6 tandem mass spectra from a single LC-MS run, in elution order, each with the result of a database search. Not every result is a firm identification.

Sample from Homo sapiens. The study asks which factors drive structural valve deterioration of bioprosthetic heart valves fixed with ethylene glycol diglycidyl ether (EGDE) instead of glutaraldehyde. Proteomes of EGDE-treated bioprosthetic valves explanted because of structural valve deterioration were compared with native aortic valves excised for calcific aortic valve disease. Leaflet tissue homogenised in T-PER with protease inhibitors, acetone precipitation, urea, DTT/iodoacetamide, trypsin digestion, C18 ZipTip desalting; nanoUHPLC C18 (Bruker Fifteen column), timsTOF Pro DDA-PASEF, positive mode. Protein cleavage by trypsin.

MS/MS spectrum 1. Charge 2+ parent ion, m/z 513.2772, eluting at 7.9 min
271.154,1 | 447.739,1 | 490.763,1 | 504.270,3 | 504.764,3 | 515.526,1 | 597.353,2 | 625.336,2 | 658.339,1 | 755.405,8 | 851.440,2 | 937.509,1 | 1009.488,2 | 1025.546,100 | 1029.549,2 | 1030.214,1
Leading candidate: NRPSGIPER
Posterior probability: 85%
Close rivals: another sequence or form 15%
Calculated mass: 1024.5414 Da
Matched intensity: 92%
Assignments: 271.154 b2; 447.739 y8-NH3 2+; 504.270 p-H2O 2+; 504.764 p-NH3 2+; 625.336 b6; 658.339 y6; 755.405 y7; 851.440 b8; 1025.546 p

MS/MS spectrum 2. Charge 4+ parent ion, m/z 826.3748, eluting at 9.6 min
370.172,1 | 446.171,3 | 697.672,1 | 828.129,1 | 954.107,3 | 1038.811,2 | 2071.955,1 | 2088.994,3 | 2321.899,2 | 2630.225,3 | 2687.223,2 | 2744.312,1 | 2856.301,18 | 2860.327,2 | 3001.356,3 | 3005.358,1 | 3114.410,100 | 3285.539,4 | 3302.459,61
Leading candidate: GM(+15.99)PGSP(+15.99)GGPGSDGKP(+15.99)GPP(+15.99)GSQGESGRP(+15.99)GP(+15.99)PGPSGPR
Posterior probability: 5%
Close rivals: GM(+15.99)PGSP(+15.99)GGPGSDGKP(+15.99)GPPGSQGESGRP(+15.99)GP(+15.99)P(+15.99)GPSGPR 5%; GM(+15.99)PGSP(+15.99)GGPGSDGKP(+15.99)GP(+15.99)PGSQGESGRP(+15.99)GPP(+15.99)GPSGPR 5%; GM(+15.99)PGSP(+15.99)GGPGSDGKP(+15.99)GP(+15.99)P(+15.99)GSQGESGRP(+15.99)GPPGPSGPR 5%; another sequence or form 80%
These differ only in where the modification sits.
Assignments (first sequence): 446.171 b5; 2071.955 y22-NH3; 2088.994 y22; 2630.225 y28; 2687.223 y29; 2744.312 y30; 3001.356 y33; 3302.459 p

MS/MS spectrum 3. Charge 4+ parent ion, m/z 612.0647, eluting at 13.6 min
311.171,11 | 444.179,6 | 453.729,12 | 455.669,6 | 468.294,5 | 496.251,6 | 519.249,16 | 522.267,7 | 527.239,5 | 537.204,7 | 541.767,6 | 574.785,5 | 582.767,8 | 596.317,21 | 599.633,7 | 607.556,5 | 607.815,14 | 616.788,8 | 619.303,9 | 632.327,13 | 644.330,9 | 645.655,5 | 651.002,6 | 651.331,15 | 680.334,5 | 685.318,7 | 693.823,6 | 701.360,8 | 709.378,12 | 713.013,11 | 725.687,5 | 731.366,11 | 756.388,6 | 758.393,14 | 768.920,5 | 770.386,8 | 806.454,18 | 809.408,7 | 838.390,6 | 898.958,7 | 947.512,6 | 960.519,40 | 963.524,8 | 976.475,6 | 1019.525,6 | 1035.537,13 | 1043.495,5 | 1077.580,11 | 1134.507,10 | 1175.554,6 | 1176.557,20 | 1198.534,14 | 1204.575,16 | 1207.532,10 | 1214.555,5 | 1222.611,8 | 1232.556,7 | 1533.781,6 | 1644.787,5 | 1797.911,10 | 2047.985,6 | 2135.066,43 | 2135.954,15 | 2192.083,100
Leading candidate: GPVGPSGPPGKDGTSGHPGPIGPP(+15.99)GPR
Posterior probability: 35%
Close rivals: another sequence or form 65%
Assignments: 311.171 b4; 522.267 y5-NH3; 596.317 y6; 599.633 y19 3+; 607.556 p-H2O 4+; 607.815 p-NH3 4+; 651.002 y21 3+; 731.366 y24 3+; 806.454 y8; 898.958 y19 2+; 960.519 y10; 1019.525 y22 2+; 2135.066 y23; 2192.083 y24

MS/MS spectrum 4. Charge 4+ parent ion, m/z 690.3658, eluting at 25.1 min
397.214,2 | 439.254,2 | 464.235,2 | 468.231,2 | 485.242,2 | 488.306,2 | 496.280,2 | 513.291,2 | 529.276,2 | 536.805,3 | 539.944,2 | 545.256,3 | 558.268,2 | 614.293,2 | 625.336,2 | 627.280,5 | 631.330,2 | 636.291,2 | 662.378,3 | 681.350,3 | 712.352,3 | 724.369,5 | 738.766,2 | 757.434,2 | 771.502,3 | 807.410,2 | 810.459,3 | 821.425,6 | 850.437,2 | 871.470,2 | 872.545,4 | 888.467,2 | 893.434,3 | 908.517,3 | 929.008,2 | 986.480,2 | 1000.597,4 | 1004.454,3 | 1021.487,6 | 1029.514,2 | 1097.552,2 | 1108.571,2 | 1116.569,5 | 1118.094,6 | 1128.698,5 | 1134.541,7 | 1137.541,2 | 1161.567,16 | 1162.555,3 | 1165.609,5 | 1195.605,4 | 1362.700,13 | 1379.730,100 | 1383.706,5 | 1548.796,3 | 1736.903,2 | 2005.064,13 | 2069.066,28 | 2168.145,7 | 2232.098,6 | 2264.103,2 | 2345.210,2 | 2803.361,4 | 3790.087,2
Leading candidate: LVNSLYPDGSKPVKVPENPPSM(+15.99)VFK
Posterior probability: 20%
Close rivals: LVNSLYPDGSKPVKVPENPP(+15.99)SMVFK 15%; another sequence or form 65%
These differ only in where the modification sits.
Assignments (first sequence): 397.214 b4-NH3; 468.231 y8 2+; 724.369 y6; 821.425 y7; 871.470 y8-CH4SO; 929.008 y17 2+; 1097.552 y10-CH4SO; 1116.569 y20 2+; 1161.567 y10; 1379.730 p 2+; 2005.064 y19-CH4SO; 2069.066 y19; 2168.145 y20-CH4SO; 2232.098 y20; 2345.210 y21

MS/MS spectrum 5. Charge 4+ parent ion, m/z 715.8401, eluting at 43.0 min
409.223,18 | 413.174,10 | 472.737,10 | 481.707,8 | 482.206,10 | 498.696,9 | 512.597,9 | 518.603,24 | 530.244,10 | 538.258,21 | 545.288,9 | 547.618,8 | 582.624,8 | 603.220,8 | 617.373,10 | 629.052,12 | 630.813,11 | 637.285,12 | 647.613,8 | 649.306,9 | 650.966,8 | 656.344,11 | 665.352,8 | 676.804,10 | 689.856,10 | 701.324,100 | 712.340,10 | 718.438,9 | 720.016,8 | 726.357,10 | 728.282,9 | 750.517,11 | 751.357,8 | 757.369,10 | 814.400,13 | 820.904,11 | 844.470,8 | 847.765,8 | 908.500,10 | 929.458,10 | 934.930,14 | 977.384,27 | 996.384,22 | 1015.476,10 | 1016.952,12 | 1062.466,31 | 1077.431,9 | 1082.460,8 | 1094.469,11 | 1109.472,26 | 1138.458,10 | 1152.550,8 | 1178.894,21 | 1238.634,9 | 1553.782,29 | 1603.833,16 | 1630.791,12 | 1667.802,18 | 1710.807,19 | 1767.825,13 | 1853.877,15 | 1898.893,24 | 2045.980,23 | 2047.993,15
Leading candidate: DVC(+57.02)K(+58.01)NYAEAKDVFLGMFLYEYAR
Posterior probability: 25%
Close rivals: DVC(+57.02)KNYAEAK(+58.01)DVFLGMFLYEYAR 5%; another sequence or form 70%
These differ only in where the modification sits.
Assignments (first sequence): 409.223 y3; 472.737 y7-NH3 2+; 538.258 y4; 676.804 b11 2+; 701.324 y5; 814.400 y6; 1109.472 b9

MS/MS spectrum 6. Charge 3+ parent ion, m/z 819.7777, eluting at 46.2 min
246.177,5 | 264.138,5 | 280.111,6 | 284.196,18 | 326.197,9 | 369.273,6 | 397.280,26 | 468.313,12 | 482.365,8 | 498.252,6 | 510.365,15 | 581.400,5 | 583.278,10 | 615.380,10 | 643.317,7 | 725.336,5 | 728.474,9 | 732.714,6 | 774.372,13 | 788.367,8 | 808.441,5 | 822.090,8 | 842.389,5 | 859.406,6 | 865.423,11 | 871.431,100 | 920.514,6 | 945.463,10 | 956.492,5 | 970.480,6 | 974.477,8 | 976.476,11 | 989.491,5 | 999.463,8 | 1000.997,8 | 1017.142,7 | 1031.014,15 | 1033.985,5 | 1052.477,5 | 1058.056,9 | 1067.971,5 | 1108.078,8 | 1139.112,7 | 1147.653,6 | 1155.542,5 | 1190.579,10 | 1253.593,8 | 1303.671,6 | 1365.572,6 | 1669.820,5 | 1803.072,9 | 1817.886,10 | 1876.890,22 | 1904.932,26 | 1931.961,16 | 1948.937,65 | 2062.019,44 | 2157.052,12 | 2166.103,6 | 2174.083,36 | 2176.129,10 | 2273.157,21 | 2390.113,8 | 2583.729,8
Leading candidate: ALVILAK(+57.02)GAEEM(+15.99)ETVIPVDVMR
Posterior probability: 10%
Close rivals: ALVILAKGAE(+57.02)EM(+15.99)ETVIPVDVMR 5%; ALVILAKGAEE(+57.02)M(+15.99)ETVIPVDVMR 5%; ALVILAKGAEEM(+15.99)E(+57.02)TVIPVDVMR 5%; another sequence or form 75%
These differ only in where the modification sits.
Assignments (first sequence): 284.196 b3; 397.280 b4; 482.365 a5; 510.365 b5; 581.400 b6; 974.477 y17 2+; 1031.014 y18 2+; 1876.890 y16; 2157.052 y19-NH3; 2174.083 y19; 2273.157 y20